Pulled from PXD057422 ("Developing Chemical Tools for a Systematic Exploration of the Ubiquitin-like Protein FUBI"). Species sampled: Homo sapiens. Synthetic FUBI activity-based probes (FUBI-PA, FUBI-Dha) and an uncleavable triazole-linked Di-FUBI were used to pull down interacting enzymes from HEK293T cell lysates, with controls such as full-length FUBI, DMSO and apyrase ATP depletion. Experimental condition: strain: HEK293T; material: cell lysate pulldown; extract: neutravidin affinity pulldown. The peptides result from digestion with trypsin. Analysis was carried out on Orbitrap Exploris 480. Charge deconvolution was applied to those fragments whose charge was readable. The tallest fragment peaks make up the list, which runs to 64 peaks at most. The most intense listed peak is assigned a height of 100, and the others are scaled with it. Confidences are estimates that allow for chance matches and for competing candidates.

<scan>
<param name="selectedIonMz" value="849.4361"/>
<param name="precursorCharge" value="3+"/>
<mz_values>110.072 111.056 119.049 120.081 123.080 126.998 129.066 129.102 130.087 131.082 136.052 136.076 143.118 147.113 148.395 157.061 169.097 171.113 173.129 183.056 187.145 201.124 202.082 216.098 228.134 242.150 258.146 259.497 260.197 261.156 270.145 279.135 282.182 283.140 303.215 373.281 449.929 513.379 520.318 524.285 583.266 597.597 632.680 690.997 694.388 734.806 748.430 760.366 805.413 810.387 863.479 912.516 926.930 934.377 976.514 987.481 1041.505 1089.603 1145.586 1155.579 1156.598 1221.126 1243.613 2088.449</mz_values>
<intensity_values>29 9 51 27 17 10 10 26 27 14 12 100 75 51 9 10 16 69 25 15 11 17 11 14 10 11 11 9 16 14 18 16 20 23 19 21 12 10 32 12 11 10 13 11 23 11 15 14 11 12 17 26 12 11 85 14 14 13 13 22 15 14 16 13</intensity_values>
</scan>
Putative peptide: SK(+42.01)SIVHPSYNSNTLNNDIM(+15.99)LIK
ID confidence: very likely
Also possible: (+42.01)-SKSIVHPSYNSNTLNNDIM(+15.99)LIK (long shot)
Same sequence; the site is what is uncertain.
Modified residues: acetylation on K2 and oxidation on M19 | Formula: C110H180N30O37S | Precursor mass error: +0.7 ppm | Intensity explained: 46% | Peptide ends: one end was not made by the enzyme
Peak identities, assuming the first:
136.076	immonium Y
976.514	y8
143.118	immonium K(ac)
147.113	y1
520.318	y4
110.072	immonium H
130.087	y1-17
129.102	y1-18
912.516	y8-64
694.388	b6
1155.579	b10
373.281	y3
260.197	y2
1156.598	b10 M+1
748.430	y6
1221.126	y21-18^2+
1089.603	y9
258.146	b2
187.145	y3^2+